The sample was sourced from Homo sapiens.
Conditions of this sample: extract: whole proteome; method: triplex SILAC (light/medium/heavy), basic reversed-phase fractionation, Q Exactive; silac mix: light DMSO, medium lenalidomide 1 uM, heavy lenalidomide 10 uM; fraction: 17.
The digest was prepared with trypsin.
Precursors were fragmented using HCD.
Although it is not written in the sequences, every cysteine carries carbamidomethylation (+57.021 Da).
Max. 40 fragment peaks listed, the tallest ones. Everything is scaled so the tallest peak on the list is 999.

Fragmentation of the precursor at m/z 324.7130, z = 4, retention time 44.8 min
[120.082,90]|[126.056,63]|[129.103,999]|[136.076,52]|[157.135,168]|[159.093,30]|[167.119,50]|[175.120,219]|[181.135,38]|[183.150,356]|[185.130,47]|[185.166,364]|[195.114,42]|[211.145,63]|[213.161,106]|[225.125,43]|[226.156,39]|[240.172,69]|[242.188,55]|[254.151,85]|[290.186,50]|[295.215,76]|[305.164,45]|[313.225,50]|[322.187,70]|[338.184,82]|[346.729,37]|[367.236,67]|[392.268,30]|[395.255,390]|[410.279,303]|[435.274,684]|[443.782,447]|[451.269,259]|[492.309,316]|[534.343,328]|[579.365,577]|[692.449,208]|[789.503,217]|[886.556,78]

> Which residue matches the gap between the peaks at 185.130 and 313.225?
The two peaks differ by 128.095; this matches lysine (K), residue mass 128.095.

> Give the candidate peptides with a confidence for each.
ALKPPPIKLYR 0.99

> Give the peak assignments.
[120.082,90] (unassigned)|[126.056,63] (unassigned)|[129.103,999] (unassigned)|[136.076,52] (Imm-Y)|[157.135,168] (a2)|[159.093,30] (unassigned)|[167.119,50] (b2-H2O)|[175.120,219] (y1)|[181.135,38] (unassigned)|[183.150,356] (int. PI-CO)|[185.130,47] (b2)|[185.166,364] (unassigned)|[195.114,42] (int. PP)|[211.145,63] (int. PI)|[213.161,106] (unassigned)|[225.125,43] (unassigned)|[226.156,39] (int. KP)|[240.172,69] (unassigned)|[242.188,55] (int. LK)|[254.151,85] (unassigned)|[290.186,50] (y4^2+)|[295.215,76] (b3-H2O)|[305.164,45] (unassigned)|[313.225,50] (b3)|[322.187,70] (unassigned)|[338.184,82] (y2)|[346.729,37] (y5^2+)|[367.236,67] (unassigned)|[392.268,30] (b4-H2O)|[395.255,390] (y6^2+)|[410.279,303] (b4)|[435.274,684] (unassigned)|[443.782,447] (y7^2+)|[451.269,259] (y3)|[492.309,316] (y8^2+)|[534.343,328] (unassigned)|[579.365,577] (y4)|[692.449,208] (y5)|[789.503,217] (y6)|[886.556,78] (y7)

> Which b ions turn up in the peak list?
b2, b3 and b4.

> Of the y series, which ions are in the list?
y1, y2, y3, y4, y5, y6, y7 and y8.

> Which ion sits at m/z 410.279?
Peak m/z 410.279 -> b4: the first 4 residues (ALKP), charge 1+.

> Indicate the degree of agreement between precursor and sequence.
Calculation gives m/z 324.7104, hence an error of +8.0 ppm.